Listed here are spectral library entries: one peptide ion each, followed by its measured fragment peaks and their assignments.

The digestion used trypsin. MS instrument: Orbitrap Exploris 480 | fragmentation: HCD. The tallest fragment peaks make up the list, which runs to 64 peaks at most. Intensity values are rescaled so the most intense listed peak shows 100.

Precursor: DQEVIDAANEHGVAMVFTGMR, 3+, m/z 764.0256
101.071; 13 (immonium Q) / 104.053; 7 (immonium M) / 110.071; 8 (immonium H) / 120.081; 22 (immonium F) /
129.066; 7 / 129.102; 19 / 133.061; 55 / 136.075; 24 /
147.113; 15 / 159.092; 24 / 175.119; 15 (y1) / 189.087; 15 /
201.123; 14 (int EV-CO) / 216.098; 9 (a2) / 217.081; 7 / 226.083; 12 (b2-H2O) /
227.066; 26 (b2-NH3) / 229.119; 12 (int EV) / 230.116; 8 / 242.151; 10 /
244.092; 100 (b2) / 272.174; 9 / 356.108; 17 (b3-NH3) / 373.135; 81 (b3) /
374.143; 11 / 444.208; 7 (a4) / 455.182; 11 (b4-NH3) / 464.234; 7 (y4) /
472.203; 23 (b4) / 530.296; 14 / 550.335; 22 / 611.293; 17 (y5) /
675.368; 7 / 701.387; 10 / 710.370; 8 (y6) / 751.348; 7 (y14-H2O++) /
760.373; 8 (y14++) / 795.878; 24 (y15++) / 803.379; 17 / 841.413; 8 (y7) /
853.396; 30 (y16++) / 909.936; 55 (y17++) / 912.443; 28 (y8) / 913.462; 12 /
916.455; 7 / 951.480; 8 / 959.472; 26 (y18++) / 960.985; 6 /
998.593; 19 / 999.583; 10 / 1011.507; 10 (y9) / 1023.993; 18 (y19++) /
1024.488; 31 (y19++ iso1) / 1038.509; 8 / 1039.523; 9 / 1068.537; 32 (y10) /
1070.561; 7 / 1187.606; 7 / 1205.600; 22 (y11) / 1206.588; 14 /
1207.608; 8 / 1285.666; 10 / 1286.679; 11 / 1323.642; 7
Assignment confidence: near certain, 99%

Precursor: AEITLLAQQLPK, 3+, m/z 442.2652
101.071; 27 (immonium Q) / 102.055; 22 (immonium E) / 110.071; 8 / 120.081; 15 /
129.102; 25 (y1-H2O) / 130.087; 10 (y1-NH3) / 136.076; 9 / 147.113; 27 (y1) /
155.081; 9 / 157.133; 9 (int LA-CO) / 169.133; 19 / 173.092; 50 (a2) /
175.119; 10 / 183.149; 10 (int LP-CO) / 185.129; 7 (int LA) / 187.143; 31 (int IT-CO) /
197.128; 44 (int IT-H2O) / 199.181; 8 (int LL-CO) / 200.103; 15 (int AQ) / 201.087; 59 (b2) /
201.123; 10 / 211.143; 7 (int LP) / 214.156; 7 (int QL-CO) / 215.139; 35 (int IT) /
226.155; 13 (y2-H2O) / 227.174; 8 (int LL) / 229.118; 12 / 239.093; 7 /
242.149; 18 (int QL) / 244.165; 100 (y2) / 257.123; 9 (int QQ) / 269.187; 9 /
280.129; 9 / 298.180; 7 / 310.213; 24 / 312.155; 45 /
314.170; 19 (b3) / 326.171; 11 / 328.161; 23 (int AQQ) / 353.181; 7 /
357.249; 21 (y3) / 370.208; 15 (int QQL) / 397.206; 53 (b4-H2O) / 399.262; 9 (int TLLA) /
415.218; 43 (b4) / 425.239; 16 / 439.252; 7 / 468.281; 11 (y4-NH3) /
485.307; 28 (y4) / 500.307; 13 (a5) / 504.315; 8 / 510.292; 41 (b5-H2O) /
528.302; 31 (b5) / 529.322; 8 / 596.338; 29 (y5-NH3) / 613.367; 38 (y5) /
641.392; 9 (b6) / 642.425; 17 / 667.380; 14 (y6-NH3) / 668.374; 7 /
684.403; 95 (y6) / 797.493; 27 (y7) / 798.484; 7 / 910.574; 14 (y8)
Assignment confidence: near certain, 99%

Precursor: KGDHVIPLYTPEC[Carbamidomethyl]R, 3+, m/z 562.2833
110.071; 4 (immonium H) / 120.081; 6 / 129.102; 7 / 136.076; 9 (immonium Y) /
138.055; 4 / 147.113; 4 / 159.077; 4 / 173.128; 100 /
175.119; 10 (y1) / 183.149; 4 / 201.123; 31 / 212.103; 11 /
216.097; 4 / 219.079; 4 / 226.118; 4 / 258.144; 9 /
266.149; 4 / 316.149; 7 / 327.165; 6 / 335.149; 14 (y2) /
337.147; 7 / 345.178; 4 / 374.210; 4 (b7++) / 426.231; 5 /
450.177; 4 / 451.179; 4 / 452.169; 4 / 464.191; 10 (y3) /
518.250; 4 (y8++) / 537.282; 4 (b5) / 553.287; 5 / 553.778; 10 /
554.258; 4 / 565.258; 6 / 577.276; 19 / 650.364; 7 (b6) /
662.289; 8 (y5) / 668.339; 4 / 669.284; 9 / 677.304; 9 /
678.306; 19 / 679.304; 29 / 685.362; 12 / 690.361; 18 /
736.365; 12 / 747.423; 8 (b7) / 777.376; 9 / 778.374; 15 /
782.364; 7 / 789.434; 4 / 795.389; 5 / 807.402; 8 /
825.352; 7 (y6) / 860.495; 4 (b8) / 864.407; 7 / 865.405; 14 /
895.453; 6 / 903.429; 4 / 904.436; 7 / 905.423; 4 /
920.434; 6 (y7-H2O) / 921.426; 25 (y7-NH3) / 922.428; 93 / 1035.488; 4 (y8)
Assignment confidence: very likely, 90%

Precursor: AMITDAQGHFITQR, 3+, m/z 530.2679
101.071; 8 (immonium Q) / 102.055; 16 / 104.053; 9 (immonium M) / 110.071; 12 (immonium H) /
120.081; 11 (immonium F) / 127.086; 98 / 129.102; 16 / 136.075; 14 /
147.113; 9 / 157.097; 19 / 173.128; 11 / 175.090; 100 (a2) /
175.118; 28 (y1) / 185.092; 23 / 187.144; 14 (int IT-CO) / 197.128; 12 (int IT-H2O) /
201.123; 13 / 203.084; 59 (b2) / 215.139; 18 (int IT) / 217.081; 11 (int TD) /
217.137; 15 / 219.133; 11 / 284.160; 28 / 330.166; 16 (int ITD) /
370.191; 9 / 404.224; 18 (y3) / 485.248; 9 (y8-NH3++) / 486.296; 11 /
493.759; 8 (y8++) / 497.284; 12 / 512.252; 12 / 513.239; 13 /
517.310; 13 (y4) / 573.358; 8 / 586.793; 32 (y10++) / 589.330; 8 /
590.334; 13 / 598.331; 9 / 602.324; 13 / 628.806; 9 (y11-NH3++) /
637.316; 92 (y11++) / 660.367; 18 / 661.369; 39 / 662.372; 42 /
664.377; 29 (y5) / 685.353; 8 / 693.858; 64 (y12++) / 701.394; 9 /
711.414; 13 / 739.378; 13 / 771.352; 9 / 773.454; 10 /
774.453; 27 / 775.456; 45 / 789.389; 8 / 801.434; 17 (y6) /
840.454; 17 / 852.459; 9 / 858.459; 47 (y7) / 873.525; 8 /
874.525; 24 / 888.450; 8 / 937.422; 8 / 986.518; 15 (y8)
Assignment confidence: near certain, 99%

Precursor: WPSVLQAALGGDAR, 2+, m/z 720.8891
102.055; 14 / 120.081; 38 / 129.102; 23 / 130.065; 20 /
133.043; 71 / 136.076; 46 / 147.113; 18 / 155.081; 35 /
157.133; 100 / 159.092; 35 (immonium W) / 169.133; 36 / 170.060; 28 /
175.119; 24 (y1) / 183.149; 17 / 185.128; 30 / 185.164; 32 /
197.128; 26 / 201.123; 14 / 211.144; 14 / 213.159; 22 /
218.059; 15 / 227.175; 15 / 246.156; 58 (y2) / 256.145; 14 (a2) /
272.170; 23 / 289.096; 26 / 337.222; 21 / 365.218; 19 /
373.219; 18 / 457.186; 17 / 475.224; 33 (y5) / 512.288; 21 /
588.304; 23 (y6) / 593.822; 20 / 627.846; 31 (y13++) / 659.341; 28 (y7) /
670.858; 94 / 695.846; 16 / 712.370; 16 (precursor-NH3++) / 730.379; 56 (y8) /
752.384; 15 / 772.410; 18 / 783.436; 15 / 825.515; 15 /
829.430; 90 / 841.431; 14 / 858.442; 64 (y9) / 898.458; 45 /
971.526; 75 (y10) / 976.498; 72 / 986.545; 32 / 1011.548; 33 /
1070.594; 29 (y11) / 1089.582; 17 / 1129.574; 16 / 1157.630; 59 (y12) /
1158.616; 19 / 1174.613; 30 / 1186.639; 16 / 1195.608; 15 (b12) /
1243.660; 74 / 1254.667; 30 (y13) / 1303.644; 20 / 1390.682; 70
Assignment confidence: very likely, 90%